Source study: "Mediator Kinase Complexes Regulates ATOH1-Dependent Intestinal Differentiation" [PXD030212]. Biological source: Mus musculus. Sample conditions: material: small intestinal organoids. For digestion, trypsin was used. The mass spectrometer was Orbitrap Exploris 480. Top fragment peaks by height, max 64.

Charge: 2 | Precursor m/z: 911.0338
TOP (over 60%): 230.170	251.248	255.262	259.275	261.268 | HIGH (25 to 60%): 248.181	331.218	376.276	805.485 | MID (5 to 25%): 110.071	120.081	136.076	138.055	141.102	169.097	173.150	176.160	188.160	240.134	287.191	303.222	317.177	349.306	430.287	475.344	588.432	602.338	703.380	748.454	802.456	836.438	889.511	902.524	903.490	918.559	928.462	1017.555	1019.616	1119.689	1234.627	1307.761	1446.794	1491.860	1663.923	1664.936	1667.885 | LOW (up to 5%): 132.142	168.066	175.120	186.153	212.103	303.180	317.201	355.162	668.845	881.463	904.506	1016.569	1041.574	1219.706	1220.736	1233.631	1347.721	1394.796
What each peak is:
tag ion	230.170
a1	303.222
b1	331.218
y1	376.276
y2	475.344
y3	588.432
b4	602.338
b5	703.380
y4	748.454
b6	802.456
y5	805.485
prec-NH3++	902.524
b7	903.490
y6	918.559
b8	1016.569
y7	1019.616
y9	1219.706
b10	1233.631
Possible sequences:
1. (+229.16)-TPSSTVTLGC(+57.02)LVK(+229.16), probability 99%
Modified residues: a TMT 6/10/11-plex tag on the N-terminus, carbamidomethylation on C10 and a TMT 6/10/11-plex tag on K13; Chemical formula: C74[13C]8H143N17[15N]2O24S; Monoisotopic mass: 1820.0483 Da; Mass error: +2.6 ppm; Observed mass: 1820.053 Da; Peptide ends: one end was not made by the enzyme; Order not shown by the fragments: P2-S4